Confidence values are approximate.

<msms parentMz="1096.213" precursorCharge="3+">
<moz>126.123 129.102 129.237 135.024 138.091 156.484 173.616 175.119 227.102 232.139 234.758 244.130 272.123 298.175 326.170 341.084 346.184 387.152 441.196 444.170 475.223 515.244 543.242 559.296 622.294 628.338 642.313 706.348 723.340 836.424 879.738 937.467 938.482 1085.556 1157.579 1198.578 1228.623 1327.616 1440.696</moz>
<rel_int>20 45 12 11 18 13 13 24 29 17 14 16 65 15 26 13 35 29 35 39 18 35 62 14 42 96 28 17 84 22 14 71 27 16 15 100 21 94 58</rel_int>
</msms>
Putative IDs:
1) DGVDGVVSSTKPLSYGGNIIENFTLTFENGR [99%]
Modified residues: none | Elemental formula: C144H224N38O50 | Calculated mass: 3285.6154 Da | Matched intensity: 72% | Cleavages seen: 17 of 30 | Source protein: Aminopeptidase AmpS (ampS, P39762) | Protein's organism: Bacillus subtilis | Measured neutral mass: 3285.617 Da | Order not shown by the fragments: D1-V3, S8-L13, S14-I19, N22-F23
Ion assignments: y1 = 175.119, y2 = 232.139, y3 = 346.184, y4 = 475.223, y5 = 622.294, y6 = 723.340, y7 = 836.424, y8 = 937.467, y10 = 1198.578, y11 = 1327.616, y12 = 1440.696, b3 = 272.123, b4 = 387.152, b5 = 444.170, b6 = 543.242, b7 = 642.313, b13++ = 628.338, a3 = 244.130, a6 = 515.244, internal-PLS = 298.175

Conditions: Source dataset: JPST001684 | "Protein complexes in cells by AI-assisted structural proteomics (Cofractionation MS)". Species: Bacillus subtilis subsp. subtilis str. 168. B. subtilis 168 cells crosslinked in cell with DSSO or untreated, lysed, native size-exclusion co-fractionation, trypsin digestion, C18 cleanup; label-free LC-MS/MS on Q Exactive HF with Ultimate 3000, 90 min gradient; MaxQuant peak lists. The sample: strain: 168. The peptides come from proteins digested with trypsin.